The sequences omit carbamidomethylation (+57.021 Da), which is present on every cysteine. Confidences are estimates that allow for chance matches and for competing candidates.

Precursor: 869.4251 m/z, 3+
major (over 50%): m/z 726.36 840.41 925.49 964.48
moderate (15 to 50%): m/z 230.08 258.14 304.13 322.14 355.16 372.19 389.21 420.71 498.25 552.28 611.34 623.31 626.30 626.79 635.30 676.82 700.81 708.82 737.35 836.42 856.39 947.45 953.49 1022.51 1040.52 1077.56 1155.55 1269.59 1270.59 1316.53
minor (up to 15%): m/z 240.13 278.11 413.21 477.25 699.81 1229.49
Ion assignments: y3 +NQK 389.21, y4 +Y 552.28, y5 +A 623.31, y6 +N 737.35, y7 +V 836.42, y9 +GA 964.48, y10 +I 1077.56, b4 498.25, b5 +L 611.34, b6 +D 726.36, b7 +N 840.41, b7++ 420.71, b8 +I 953.49, b8++ 477.25, b9 +S 1040.52, b10 +N[Deamidated] 1155.55, b11 +N 1269.59, b11++ 635.30, b12++ +M[Oxidation] 708.82, y2-NH3 258.14, y3-NH3 372.19, y9-NH3 947.45, b9-H2O 1022.51, b11-H2O++ 626.30, b11-NH3++ 626.79, b12-H2O++ 699.81, a8 925.49, DN internal 230.08, YN internal 278.11, b11 M+1 1270.59
What it could be:
#1 FRGHLDNISN[Deamidated]NM[Oxidation]LIGAVNAYNQK: moderate
#2 FRGHLDNISNN[Deamidated]M[Oxidation]LIGAVNAYNQK: very weak
Localization is not certain.
From protein: Aconitate hydratase A (Fjoh_1952, A5FII8); Position in protein: 591-613; Protein's organism: Flavobacterium johnsoniae

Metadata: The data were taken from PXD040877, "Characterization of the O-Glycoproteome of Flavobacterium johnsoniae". Sample: Flavobacterium johnsoniae UW101. The sample: strain: UW101; material: soluble fraction; extract: SDS-PAGE gel bands, trypsin digest. Cleaved with trypsin. Mass spectrometer: Orbitrap Fusion Lumos.